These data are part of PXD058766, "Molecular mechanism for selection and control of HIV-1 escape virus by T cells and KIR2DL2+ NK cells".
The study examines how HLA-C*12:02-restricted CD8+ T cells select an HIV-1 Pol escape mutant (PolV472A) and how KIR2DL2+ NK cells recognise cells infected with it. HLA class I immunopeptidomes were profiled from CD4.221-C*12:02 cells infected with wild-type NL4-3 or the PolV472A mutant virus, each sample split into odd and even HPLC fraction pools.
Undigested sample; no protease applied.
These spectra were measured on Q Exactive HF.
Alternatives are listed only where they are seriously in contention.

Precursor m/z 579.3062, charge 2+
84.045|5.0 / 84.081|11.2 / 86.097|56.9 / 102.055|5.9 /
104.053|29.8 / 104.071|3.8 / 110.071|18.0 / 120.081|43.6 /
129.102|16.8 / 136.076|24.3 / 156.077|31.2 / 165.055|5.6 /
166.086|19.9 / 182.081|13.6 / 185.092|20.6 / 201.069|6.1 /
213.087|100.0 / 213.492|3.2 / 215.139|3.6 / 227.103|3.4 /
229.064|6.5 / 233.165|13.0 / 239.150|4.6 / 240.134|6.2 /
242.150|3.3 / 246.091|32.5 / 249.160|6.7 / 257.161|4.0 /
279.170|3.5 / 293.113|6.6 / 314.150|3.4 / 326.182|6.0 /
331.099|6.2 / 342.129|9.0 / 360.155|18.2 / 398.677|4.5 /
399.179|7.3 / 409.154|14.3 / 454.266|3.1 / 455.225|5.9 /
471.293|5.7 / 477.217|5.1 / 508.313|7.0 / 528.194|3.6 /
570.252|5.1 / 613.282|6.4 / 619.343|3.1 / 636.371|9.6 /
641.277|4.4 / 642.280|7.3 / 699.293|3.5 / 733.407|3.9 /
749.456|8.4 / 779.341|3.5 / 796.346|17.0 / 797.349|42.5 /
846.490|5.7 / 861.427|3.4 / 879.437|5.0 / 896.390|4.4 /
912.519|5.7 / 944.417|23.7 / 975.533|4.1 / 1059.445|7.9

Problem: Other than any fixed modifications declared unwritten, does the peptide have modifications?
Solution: No, nothing to report.

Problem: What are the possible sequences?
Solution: MNYIQKTLF (prob. 0.99)

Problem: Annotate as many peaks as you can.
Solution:
84.05 imm Q-NH3
84.08 imm K-NH3
86.10 imm L/I
104.05 imm M
120.08 imm F
136.08 imm Y
166.09 y1+
229.06 b2-NH3+
246.09 b2+
279.17 y2+
409.15 b3+
471.29 internal IQKT
508.31 y4+
619.34 y5-NH3+
636.37 y5+
749.46 y6+
861.43 b7-H2O+
879.44 b7+
912.52 y7+
Likely interfering peptide: PDFPEDEGIH (2+), giving y1+ 156.08, b2+ 213.09, y3+ 326.18, b3+ 360.16, y4+ 455.23, y5+ 570.25, y6+ 699.29, y7+ 796.35